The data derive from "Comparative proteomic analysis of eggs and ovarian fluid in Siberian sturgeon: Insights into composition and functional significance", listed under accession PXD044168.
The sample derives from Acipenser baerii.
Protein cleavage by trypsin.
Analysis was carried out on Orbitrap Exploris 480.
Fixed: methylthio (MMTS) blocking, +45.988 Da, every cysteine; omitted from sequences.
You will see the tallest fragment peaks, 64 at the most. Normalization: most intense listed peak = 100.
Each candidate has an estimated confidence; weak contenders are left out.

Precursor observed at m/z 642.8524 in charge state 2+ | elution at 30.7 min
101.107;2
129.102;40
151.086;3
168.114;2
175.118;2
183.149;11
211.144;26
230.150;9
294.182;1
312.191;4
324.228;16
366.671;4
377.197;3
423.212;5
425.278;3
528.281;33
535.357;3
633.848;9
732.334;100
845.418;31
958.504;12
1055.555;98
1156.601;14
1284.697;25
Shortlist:
#1 KTPLLPEEAMR - 0.99
Modifications: none; Molecular formula: C56H97N15O17S; Calculated mass: 1283.6908 Da; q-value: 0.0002; Observed mass: 1283.690 Da; Order not shown by the fragments: P6-E8, A9-M10
Fragment matches: 101.107: a1, 175.118: y1, 183.149: internal PL-CO, 211.144: internal PL, 230.150: b2, 294.182: internal TPL-H2O, 312.191: internal TPL, 324.228: internal PLL, 366.671: y6++, 377.197: y3, 423.212: y7++, 425.278: internal TPLL, 528.281: y9++, 535.357: b5-H2O, 633.848: parent-H2O++, 732.334: y6, 845.418: y7, 958.504: y8, 1055.555: y9, 1156.601: y10, 1284.697: parent